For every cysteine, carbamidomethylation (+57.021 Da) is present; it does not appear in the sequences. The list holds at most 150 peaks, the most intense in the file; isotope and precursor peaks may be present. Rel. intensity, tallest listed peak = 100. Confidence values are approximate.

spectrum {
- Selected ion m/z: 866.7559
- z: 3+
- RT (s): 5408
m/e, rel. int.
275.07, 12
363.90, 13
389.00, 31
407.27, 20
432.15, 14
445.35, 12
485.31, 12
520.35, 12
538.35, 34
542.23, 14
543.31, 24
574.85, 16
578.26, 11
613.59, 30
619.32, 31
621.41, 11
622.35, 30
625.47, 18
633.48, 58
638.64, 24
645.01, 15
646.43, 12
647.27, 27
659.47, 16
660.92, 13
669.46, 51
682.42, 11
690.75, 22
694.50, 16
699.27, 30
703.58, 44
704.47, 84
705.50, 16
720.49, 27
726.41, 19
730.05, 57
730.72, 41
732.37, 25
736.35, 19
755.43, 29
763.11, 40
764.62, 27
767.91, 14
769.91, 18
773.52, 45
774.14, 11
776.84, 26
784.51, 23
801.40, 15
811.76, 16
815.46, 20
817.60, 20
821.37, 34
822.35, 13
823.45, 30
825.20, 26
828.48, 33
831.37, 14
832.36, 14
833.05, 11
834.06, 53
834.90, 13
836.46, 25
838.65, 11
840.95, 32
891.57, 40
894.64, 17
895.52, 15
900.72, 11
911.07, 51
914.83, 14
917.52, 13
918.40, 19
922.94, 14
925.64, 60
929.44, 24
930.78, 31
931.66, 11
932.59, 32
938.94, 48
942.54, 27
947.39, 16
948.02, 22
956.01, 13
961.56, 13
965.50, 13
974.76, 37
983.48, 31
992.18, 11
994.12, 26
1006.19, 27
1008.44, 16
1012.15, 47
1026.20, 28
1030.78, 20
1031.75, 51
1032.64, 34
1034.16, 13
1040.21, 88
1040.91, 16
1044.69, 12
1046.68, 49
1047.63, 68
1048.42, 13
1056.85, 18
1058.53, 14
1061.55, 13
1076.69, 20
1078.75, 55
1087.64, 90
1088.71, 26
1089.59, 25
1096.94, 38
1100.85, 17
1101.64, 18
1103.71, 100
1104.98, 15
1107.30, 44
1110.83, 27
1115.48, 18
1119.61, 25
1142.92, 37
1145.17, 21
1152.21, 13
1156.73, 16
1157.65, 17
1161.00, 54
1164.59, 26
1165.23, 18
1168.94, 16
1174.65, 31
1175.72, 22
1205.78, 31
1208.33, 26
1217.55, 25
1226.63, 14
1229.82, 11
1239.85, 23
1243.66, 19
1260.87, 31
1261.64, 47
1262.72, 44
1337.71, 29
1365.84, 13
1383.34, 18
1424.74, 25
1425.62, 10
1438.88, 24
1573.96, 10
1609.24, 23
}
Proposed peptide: IIFHEN(deam)YNAGTYQNDIALIEMK, 90%
Theoretical neutral mass: 2597.2472 Da | Intensity explained: 28% | Protein match: Complement factor I (CFI, P05156) | Species: Homo sapiens | Residues the ladder does not order: I1-H4, E5-N6, N8-A9
Interpreted peaks:
407.27	y3 +EMK
520.35	y4 +I
633.48	y5 +L
704.47	y6 +A
817.60	y7 +I
932.59	y8 +D
1046.68	y9 +N
1174.65	y10 +Q
1337.71	y11 +Y
669.46	y11^2
1438.88	y12 +T
840.95	y15^2 +NAG
1044.69	y18^2 +EN(deam)Y
755.43	b6
1103.71	b9 +YNA
1261.64	b11 +GT
1424.74	b12 +Y
834.06	b14^2 +QN
891.57	b15^2 +D
948.02	b16^2 +I
983.48	b17^2 +A
1040.21	b18^2 +L
1096.94	b19^2 +I
1161.00	b20^2 +E
1226.63	b21^2 +M
1156.73	y10-18
1157.65	y10-17
705.50	y6 iso1
1175.72	y10 iso1
1262.72	b11 iso1
1425.62	b12 iso1

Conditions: Organism: Homo sapiens. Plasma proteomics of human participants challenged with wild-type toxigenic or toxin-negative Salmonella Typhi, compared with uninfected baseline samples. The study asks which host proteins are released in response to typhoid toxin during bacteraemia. Conditions of this sample: material: blood plasma, immunodepleted of 14 abundant proteins. The sample was digested using trypsin. MS2 spectra: CID, acquired on LTQ Orbitrap Elite. Low-resolution MS/MS; allow 0.5 m/z on fragment masses.